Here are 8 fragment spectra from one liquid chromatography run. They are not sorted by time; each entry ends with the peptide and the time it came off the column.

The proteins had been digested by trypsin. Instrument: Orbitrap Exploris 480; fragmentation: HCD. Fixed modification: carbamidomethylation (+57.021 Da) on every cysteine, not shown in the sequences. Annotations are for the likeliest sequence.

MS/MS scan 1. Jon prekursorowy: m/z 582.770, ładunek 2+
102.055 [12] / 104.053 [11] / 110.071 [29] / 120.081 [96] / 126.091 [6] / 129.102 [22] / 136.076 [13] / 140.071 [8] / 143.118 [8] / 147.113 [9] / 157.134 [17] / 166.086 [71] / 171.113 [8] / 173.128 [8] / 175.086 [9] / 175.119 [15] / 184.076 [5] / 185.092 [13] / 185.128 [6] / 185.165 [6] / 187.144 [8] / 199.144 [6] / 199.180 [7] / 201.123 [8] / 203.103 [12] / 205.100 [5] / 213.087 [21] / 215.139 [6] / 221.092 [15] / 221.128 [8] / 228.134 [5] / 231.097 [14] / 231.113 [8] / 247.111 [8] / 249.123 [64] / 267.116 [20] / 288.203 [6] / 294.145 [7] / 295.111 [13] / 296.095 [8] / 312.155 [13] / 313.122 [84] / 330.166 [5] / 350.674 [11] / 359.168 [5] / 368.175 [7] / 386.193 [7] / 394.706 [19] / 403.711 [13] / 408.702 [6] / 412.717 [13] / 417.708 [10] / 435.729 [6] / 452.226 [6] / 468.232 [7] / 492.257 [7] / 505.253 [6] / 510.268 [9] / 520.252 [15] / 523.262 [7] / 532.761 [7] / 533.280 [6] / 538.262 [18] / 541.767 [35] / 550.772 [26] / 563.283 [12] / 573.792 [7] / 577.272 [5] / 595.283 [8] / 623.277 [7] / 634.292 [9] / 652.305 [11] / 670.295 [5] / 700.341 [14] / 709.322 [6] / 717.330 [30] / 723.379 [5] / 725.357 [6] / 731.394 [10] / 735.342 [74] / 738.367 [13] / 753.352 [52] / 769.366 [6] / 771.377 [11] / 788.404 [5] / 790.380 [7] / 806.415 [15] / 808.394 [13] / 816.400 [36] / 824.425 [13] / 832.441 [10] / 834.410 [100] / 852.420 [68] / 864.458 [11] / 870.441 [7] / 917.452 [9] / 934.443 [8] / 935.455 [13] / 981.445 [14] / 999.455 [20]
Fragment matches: 102.055 = a1, 104.053 = imm(M), 110.071 = imm(H), 120.081 = imm(F), 143.118 = int(VA-CO), 166.086 = y1, 171.113 = int(VA), 173.128 = int(TV-CO), 201.123 = int(TV), 203.103 = a2, 213.087 = b2-H2O, 231.097 = b2, 247.111 = int(VM[Oxidation]), 249.123 = y2-CH4SO, 295.111 = y2-H2O, 312.155 = b3-H2O, 313.122 = y2, 330.166 = b3, 368.175 = b8-H2O++, 417.708 = b9-H2O++, 510.268 = a5, 520.252 = b5-H2O, 538.262 = b5, 550.772 = parent-CH4SO++, 563.283 = y6-CH4SO, 577.272 = b6-H2O, 595.283 = b6, 634.292 = b7-H2O, 652.305 = b7, 700.341 = y7-CH4SO, 725.357 = a8, 735.342 = b8-H2O, 753.352 = b8, 771.377 = y8-CH4SO, 824.425 = a9, 834.410 = b9-H2O, 852.420 = b9, 870.441 = y9-CH4SO, 934.443 = y9, 935.455 = b10-CH4SO, 981.445 = b10-H2O, 999.455 = b10
Sequences that fit:
1) ETVAHGGTVM[Oxidation]F 99%
RT: 28.2 min

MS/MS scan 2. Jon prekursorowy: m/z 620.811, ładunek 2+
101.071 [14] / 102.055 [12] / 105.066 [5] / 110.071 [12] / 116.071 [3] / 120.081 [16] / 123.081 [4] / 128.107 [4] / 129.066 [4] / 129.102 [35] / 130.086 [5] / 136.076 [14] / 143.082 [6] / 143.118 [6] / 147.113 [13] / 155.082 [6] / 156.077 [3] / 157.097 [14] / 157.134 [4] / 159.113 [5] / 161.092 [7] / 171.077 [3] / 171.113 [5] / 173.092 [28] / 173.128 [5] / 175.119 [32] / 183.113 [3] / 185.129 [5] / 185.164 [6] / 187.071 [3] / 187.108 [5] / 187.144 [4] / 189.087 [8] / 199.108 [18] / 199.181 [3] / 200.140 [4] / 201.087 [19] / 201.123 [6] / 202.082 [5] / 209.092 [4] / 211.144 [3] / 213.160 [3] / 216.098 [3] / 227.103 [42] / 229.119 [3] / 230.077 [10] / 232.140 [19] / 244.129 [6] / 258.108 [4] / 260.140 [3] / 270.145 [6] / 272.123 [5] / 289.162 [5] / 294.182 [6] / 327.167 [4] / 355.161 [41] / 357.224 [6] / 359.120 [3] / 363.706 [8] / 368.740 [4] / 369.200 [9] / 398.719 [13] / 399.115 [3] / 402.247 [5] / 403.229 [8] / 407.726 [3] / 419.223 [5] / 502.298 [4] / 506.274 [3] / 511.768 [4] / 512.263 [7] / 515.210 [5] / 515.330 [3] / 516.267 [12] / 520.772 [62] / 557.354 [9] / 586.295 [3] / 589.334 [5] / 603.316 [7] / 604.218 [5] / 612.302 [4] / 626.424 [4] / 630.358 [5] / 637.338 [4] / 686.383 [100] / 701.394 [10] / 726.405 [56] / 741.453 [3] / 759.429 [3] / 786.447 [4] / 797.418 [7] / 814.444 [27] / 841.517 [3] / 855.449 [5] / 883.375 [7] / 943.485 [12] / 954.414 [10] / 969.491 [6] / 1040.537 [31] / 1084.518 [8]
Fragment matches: 101.071 = imm(Q), 102.055 = imm(E), 173.092 = a2, 175.119 = y1, 201.087 = b2, 270.145 = a3, 355.161 = int(PEQ), 398.719 = y7-H2O++, 403.229 = y3, 407.726 = y7++, 502.298 = y4, 511.768 = y9-H2O++, 512.263 = y9-NH3++, 520.772 = y9++, 589.334 = y5, 612.302 = parent-NH3++, 686.383 = y6, 797.418 = y7-NH3, 814.444 = y7, 943.485 = y8, 1040.537 = y9
Sequences that fit:
1) AEPEQPSVLDR 99%
RT: 24.1 min

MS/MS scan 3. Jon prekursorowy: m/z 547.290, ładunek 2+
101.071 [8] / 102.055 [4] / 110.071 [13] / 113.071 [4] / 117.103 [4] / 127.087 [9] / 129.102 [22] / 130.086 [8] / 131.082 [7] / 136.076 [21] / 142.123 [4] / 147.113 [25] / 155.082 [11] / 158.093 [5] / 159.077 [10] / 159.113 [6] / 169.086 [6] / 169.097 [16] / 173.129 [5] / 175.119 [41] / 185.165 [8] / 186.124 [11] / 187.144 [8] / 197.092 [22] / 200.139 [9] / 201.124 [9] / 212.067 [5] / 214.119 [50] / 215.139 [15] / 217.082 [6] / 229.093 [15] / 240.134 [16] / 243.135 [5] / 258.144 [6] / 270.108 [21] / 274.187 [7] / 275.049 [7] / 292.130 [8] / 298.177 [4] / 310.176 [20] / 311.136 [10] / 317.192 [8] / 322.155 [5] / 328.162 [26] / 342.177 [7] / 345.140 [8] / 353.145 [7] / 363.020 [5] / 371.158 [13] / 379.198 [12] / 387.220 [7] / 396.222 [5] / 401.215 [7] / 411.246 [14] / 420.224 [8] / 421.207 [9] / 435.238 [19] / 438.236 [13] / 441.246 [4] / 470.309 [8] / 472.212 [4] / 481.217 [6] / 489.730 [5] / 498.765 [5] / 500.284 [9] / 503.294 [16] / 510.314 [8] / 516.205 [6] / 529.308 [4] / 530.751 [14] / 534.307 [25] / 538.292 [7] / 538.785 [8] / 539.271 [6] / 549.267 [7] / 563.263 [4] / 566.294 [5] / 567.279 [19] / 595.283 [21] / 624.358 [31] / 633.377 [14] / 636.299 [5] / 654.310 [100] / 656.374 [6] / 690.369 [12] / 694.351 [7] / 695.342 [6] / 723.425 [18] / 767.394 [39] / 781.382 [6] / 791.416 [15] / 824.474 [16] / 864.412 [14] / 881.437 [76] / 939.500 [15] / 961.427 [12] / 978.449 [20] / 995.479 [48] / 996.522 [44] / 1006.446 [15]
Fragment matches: 110.071 = imm(H), 127.087 = a2, 155.082 = b2, 158.093 = y1-NH3, 175.119 = y1, 270.108 = b3, 274.187 = y2, 353.145 = b4-H2O, 371.158 = b4, 411.246 = y3, 498.765 = y9++, 510.314 = y4, 624.358 = y5, 723.425 = y6, 824.474 = y7, 939.500 = y8, 996.522 = y9
Sequences that fit:
1) PGDTVNVHVR 99%
RT: 16.6 min

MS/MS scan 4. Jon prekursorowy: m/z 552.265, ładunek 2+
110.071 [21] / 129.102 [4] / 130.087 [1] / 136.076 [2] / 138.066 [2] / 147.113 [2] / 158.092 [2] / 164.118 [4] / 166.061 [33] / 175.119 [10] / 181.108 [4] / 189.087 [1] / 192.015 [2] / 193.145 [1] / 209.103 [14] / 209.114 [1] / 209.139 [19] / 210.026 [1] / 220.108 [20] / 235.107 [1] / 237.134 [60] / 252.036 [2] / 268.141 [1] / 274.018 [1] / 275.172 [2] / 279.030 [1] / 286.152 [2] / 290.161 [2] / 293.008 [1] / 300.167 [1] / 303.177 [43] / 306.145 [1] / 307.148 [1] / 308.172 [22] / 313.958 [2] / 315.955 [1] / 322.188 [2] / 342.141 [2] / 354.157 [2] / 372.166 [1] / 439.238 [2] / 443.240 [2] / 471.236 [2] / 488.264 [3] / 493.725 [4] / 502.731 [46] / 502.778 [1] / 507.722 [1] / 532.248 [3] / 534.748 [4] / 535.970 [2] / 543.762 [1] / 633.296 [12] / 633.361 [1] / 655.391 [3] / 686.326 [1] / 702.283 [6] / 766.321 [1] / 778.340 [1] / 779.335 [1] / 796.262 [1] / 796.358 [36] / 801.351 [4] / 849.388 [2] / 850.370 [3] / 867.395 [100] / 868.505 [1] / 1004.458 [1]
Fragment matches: 110.071 = imm(H), 136.076 = imm(Y), 158.092 = y1-NH3, 175.119 = y1, 181.108 = int(HA-CO), 209.103 = int(HA), 209.139 = a2, 235.107 = int(AY), 237.134 = b2, 286.152 = y2-NH3, 290.161 = b3-H2O, 303.177 = y2, 308.172 = b3, 372.166 = int(HAY), 443.240 = a4, 471.236 = b4, 493.725 = y8-H2O++, 502.731 = y8++, 532.248 = y4, 633.296 = y5, 686.326 = b6, 778.340 = y6-H2O, 779.335 = y6-NH3, 796.358 = y6, 801.351 = b7, 849.388 = y7-H2O, 850.370 = y7-NH3, 867.395 = y7, 1004.458 = y8
Sequences that fit:
1) VHAYTNDQR 99%
RT: 6.4 min

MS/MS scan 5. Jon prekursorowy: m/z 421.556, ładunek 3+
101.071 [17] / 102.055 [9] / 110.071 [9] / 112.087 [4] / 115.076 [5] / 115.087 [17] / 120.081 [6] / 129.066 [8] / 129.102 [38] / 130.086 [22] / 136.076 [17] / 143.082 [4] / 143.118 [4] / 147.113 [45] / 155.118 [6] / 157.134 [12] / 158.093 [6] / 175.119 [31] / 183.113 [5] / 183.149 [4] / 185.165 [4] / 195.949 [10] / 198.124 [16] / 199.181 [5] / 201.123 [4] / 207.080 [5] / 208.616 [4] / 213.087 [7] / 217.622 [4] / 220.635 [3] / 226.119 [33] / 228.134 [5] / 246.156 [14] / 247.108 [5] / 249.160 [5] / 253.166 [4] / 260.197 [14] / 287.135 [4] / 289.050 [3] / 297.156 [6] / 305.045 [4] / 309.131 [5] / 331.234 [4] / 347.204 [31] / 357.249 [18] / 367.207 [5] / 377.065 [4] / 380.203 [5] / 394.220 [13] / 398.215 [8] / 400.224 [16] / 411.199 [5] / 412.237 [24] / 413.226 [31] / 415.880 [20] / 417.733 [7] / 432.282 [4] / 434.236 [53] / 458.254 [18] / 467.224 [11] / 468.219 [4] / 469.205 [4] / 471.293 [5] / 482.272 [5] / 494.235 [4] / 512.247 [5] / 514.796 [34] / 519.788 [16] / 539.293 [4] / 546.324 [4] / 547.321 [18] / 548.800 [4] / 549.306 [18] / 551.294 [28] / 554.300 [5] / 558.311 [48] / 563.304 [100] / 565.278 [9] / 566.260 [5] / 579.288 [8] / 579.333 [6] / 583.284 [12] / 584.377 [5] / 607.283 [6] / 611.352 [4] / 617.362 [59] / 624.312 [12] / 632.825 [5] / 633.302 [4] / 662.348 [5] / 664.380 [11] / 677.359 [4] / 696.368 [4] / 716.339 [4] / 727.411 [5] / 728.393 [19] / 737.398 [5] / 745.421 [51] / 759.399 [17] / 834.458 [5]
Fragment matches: 112.087 = imm(R-NH3), 158.093 = y1-NH3, 175.119 = y1, 207.080 = a2, 208.616 = y4-H2O++, 217.622 = y4++, 246.156 = y2, 347.204 = y3, 380.203 = y7++, 400.224 = parent-CH4SO+++, 415.880 = parent-NH3+++, 434.236 = y4, 458.254 = y8++, 482.272 = int(LRPD), 514.796 = y9++, 547.321 = y5, 549.306 = y10-H2O++, 558.311 = y10++, 662.348 = y6, 716.339 = b6, 759.399 = y7
Sequences that fit:
1) M[Oxidation]SLRPDLSTAR 99%
RT: 21.8 min

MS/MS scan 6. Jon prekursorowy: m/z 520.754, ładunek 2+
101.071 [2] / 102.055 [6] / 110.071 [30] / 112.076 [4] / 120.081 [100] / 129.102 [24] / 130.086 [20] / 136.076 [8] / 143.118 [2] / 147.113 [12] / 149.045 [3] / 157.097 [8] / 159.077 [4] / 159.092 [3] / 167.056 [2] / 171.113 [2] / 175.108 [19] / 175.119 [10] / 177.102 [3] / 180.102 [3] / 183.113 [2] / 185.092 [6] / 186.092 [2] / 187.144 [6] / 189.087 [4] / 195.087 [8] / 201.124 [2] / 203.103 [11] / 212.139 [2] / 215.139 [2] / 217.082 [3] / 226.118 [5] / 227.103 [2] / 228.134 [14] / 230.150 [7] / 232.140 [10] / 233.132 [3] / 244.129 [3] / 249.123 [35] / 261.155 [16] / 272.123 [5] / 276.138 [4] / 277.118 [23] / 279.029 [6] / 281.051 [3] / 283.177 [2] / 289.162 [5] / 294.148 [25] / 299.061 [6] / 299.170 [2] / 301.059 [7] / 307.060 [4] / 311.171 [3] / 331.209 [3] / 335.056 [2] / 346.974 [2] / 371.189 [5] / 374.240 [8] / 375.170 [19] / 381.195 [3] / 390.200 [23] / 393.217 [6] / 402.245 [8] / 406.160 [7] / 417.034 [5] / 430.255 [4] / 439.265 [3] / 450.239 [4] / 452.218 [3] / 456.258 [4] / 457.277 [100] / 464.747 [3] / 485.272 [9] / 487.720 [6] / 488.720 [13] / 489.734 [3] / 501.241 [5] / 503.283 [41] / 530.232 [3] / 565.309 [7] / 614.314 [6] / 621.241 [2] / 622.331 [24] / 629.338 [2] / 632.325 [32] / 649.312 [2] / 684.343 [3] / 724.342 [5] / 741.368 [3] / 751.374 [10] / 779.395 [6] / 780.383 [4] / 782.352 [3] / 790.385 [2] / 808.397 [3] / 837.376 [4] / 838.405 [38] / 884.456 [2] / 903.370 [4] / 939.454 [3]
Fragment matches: 102.055 = imm(E), 136.076 = imm(Y), 175.108 = a2, 175.119 = y1, 185.092 = b2-H2O, 203.103 = b2, 232.140 = y2, 272.123 = b3-H2O, 331.209 = y3, 402.245 = y4, 565.309 = y5, 622.331 = y6, 751.374 = y7, 838.405 = y8, 939.454 = y9
Sequences that fit:
1) TTSEGYAVGR 99%
RT: 14.2 min

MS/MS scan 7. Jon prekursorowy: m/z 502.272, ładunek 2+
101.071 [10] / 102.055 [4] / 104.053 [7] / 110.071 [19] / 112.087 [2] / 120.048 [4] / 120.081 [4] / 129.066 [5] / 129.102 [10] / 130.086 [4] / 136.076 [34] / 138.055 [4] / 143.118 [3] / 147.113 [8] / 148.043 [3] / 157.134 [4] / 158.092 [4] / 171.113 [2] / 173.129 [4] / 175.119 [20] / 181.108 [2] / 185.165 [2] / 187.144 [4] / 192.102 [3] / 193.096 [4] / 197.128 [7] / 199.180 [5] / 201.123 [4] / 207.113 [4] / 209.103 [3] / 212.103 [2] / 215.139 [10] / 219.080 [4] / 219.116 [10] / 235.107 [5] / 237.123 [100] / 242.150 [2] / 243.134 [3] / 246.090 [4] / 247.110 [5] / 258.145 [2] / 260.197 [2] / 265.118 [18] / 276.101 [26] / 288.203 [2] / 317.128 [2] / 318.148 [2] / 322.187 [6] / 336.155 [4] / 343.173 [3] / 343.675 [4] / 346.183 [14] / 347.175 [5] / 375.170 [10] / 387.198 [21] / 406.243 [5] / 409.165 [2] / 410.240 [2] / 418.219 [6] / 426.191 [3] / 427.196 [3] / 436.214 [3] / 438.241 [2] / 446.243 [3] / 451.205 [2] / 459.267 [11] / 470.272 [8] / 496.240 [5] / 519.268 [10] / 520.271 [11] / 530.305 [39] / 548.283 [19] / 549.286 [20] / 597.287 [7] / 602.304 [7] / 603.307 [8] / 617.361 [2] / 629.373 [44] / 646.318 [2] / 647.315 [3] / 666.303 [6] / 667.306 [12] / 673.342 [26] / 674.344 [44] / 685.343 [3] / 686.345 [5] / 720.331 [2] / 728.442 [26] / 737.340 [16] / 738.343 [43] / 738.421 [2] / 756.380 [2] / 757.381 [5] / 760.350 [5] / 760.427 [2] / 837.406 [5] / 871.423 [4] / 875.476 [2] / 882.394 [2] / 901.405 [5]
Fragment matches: 101.071 = a2, 104.053 = imm(M), 112.087 = imm(R-NH3), 129.066 = b2, 158.092 = y1-NH3, 175.119 = y1, 212.103 = b3-CH4SO, 242.150 = int(ALG), 276.101 = b3, 318.148 = int(AM[Oxidation]V), 346.183 = y3, 347.175 = a4, 375.170 = b4, 406.243 = y8-CH4SO++, 410.240 = b5-CH4SO, 438.241 = y8++, 459.267 = y4, 470.272 = parent-CH4SO++, 530.305 = y5, 629.373 = y6, 728.442 = y7, 875.476 = y8
Sequences that fit:
1) GAM[Oxidation]VVALGNR 99%
RT: 22.0 min

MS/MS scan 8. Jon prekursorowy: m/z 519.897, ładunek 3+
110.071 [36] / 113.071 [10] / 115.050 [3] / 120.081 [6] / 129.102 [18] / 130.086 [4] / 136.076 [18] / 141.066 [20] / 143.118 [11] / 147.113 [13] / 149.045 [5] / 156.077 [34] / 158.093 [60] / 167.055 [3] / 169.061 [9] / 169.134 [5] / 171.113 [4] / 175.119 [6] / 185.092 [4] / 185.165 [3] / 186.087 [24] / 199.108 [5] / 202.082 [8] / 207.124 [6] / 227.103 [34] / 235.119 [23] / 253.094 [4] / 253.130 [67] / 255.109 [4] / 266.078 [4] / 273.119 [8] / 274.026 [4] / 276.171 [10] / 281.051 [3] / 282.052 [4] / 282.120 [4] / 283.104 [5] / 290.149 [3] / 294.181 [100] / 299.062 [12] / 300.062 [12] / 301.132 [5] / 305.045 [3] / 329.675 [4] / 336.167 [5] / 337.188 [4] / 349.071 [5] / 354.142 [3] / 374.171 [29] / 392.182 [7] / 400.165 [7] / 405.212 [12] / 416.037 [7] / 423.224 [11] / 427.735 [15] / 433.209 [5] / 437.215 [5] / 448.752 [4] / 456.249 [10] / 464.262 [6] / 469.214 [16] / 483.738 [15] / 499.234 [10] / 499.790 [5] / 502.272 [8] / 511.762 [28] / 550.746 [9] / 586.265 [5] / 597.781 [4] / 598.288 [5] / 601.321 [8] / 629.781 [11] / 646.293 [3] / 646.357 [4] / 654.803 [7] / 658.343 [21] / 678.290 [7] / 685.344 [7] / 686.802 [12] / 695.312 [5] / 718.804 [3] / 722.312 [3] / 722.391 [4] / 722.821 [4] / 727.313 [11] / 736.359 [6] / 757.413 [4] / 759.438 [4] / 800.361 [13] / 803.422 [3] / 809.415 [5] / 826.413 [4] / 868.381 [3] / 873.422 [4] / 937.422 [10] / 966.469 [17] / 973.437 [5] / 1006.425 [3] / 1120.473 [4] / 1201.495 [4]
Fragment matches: 110.071 = imm(H), 136.076 = imm(Y), 156.077 = y1, 158.093 = a2, 169.061 = b2-NH3, 186.087 = b2, 235.119 = y2-H2O, 253.130 = y2, 255.109 = int(ANS-H2O), 273.119 = int(ANS), 282.120 = b3-H2O, 283.104 = b3-NH3, 336.167 = y3-CH4SO, 400.165 = y3, 433.209 = int(SVVM[Oxidation]), 437.215 = y8-CH4SO++, 469.214 = y8++, 499.234 = y4, 550.746 = y9++, 586.265 = y10++, 597.781 = y11-CH4SO++, 598.288 = y11-CH4SO++ iso1, 629.781 = y11++, 654.803 = y12-CH4SO++, 678.290 = y12-NH3++, 686.802 = y12++, 736.359 = y7-CH4SO, 800.361 = y7, 873.422 = y8-CH4SO, 937.422 = y8
Sequences that fit:
1) NANSAYHDSVVM[Oxidation]PH 99%
RT: 17.4 min